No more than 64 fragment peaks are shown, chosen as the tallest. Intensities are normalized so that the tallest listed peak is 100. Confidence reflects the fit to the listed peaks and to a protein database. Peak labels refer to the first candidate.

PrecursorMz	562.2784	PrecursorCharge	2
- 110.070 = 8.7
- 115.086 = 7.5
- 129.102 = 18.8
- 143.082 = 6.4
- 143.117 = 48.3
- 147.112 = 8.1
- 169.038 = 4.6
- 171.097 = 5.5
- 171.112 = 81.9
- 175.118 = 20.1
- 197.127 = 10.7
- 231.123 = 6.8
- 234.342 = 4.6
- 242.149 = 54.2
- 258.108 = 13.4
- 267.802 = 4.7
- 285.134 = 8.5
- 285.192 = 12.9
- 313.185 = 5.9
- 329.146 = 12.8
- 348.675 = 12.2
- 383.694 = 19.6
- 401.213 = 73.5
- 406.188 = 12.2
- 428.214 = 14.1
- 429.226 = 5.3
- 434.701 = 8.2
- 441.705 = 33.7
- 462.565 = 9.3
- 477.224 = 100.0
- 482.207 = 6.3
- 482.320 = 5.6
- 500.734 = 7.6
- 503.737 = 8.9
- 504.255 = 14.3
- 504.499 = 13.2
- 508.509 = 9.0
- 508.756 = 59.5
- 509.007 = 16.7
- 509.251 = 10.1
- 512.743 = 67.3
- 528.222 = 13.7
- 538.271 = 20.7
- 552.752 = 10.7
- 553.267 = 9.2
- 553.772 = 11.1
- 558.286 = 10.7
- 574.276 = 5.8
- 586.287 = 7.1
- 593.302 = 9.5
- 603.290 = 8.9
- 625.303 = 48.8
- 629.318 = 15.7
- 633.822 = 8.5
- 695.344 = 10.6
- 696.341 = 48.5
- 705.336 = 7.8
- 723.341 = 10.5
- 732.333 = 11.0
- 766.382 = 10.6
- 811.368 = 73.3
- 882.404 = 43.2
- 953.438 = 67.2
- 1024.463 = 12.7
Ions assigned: 175.118 = y1 +R | 401.213 = y3 +PE | 538.271 = y4 +H | 625.303 = y5 +S | 696.341 = y6 +A | 348.675 = y6^2 | 811.368 = y7 +D | 406.188 = y7^2 | 882.404 = y8 +A | 441.705 = y8^2 | 953.438 = y9 +A | 477.224 = y9^2 | 512.743 = y10^2 +A | 171.112 = b2 +VA | 242.149 = b3 +A | 313.185 = b4 +A | 428.214 = b5 +D | 586.287 = b7 +AS | 723.341 = b8 +H | 503.737 = y10-18^2 | 705.336 = b8-18 | 143.117 = a2 | 285.192 = a4 | 558.286 = a7 | 695.344 = a8 | 553.267 = precursor-18^2 | 115.086 = internal AA-28 | 143.082 = internal AA | 258.108 = internal AAD | 329.146 = internal AAAD | 110.070 = immonium H | 553.772 = precursor-18^2 13C
Sequence: VAAADASHPER
Estimated confidence: 0.99
Modifications: none | Monoisotopic mass: 1122.5418 Da | Precursor mass error: +0.4 ppm | Cleavages seen: 9 of 10 | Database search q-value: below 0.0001 | Precursor neutral mass: 1122.542 Da | Stretches of unproven order: P9-E10

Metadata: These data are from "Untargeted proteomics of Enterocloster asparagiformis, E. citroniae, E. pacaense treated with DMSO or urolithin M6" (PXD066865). The sample: material: cell lysate; treatment: vehicle (DMSO); time: 4 h. Enzyme: trypsin. What were the spectra measured on? Orbitrap Fusion.